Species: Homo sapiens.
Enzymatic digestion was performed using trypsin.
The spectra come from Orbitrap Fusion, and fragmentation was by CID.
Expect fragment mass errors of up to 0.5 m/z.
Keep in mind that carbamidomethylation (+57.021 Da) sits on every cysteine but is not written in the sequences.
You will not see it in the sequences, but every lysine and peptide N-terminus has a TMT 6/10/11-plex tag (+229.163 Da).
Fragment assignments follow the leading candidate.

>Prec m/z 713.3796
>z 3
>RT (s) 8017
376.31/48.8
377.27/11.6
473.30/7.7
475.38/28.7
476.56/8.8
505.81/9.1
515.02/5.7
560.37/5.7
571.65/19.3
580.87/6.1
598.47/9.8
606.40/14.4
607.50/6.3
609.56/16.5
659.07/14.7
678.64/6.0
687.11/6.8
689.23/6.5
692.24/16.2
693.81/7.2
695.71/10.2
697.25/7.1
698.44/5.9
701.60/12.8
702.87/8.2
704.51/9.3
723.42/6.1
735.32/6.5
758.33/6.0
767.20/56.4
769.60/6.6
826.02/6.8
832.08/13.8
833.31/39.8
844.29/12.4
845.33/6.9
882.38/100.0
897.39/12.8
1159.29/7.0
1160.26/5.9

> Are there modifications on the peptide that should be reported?
The answer is no.

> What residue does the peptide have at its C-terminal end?
Lysine (K)

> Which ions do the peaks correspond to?
y1 (376.31), y1+i (377.27), b6^2 (473.30), y2 (475.38), y2+i (476.56), b7-H2O^2 (515.02), y3 (606.40), y3+i (607.50), y10^2 (704.51), y4 (735.32), b11^2 (767.20), b13^2 (882.38)

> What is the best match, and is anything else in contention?
NICNITTLDEEMVK - 99%

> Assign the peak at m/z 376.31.
For m/z 376.31, the assignment is y1: the last residue (K), charge 1+.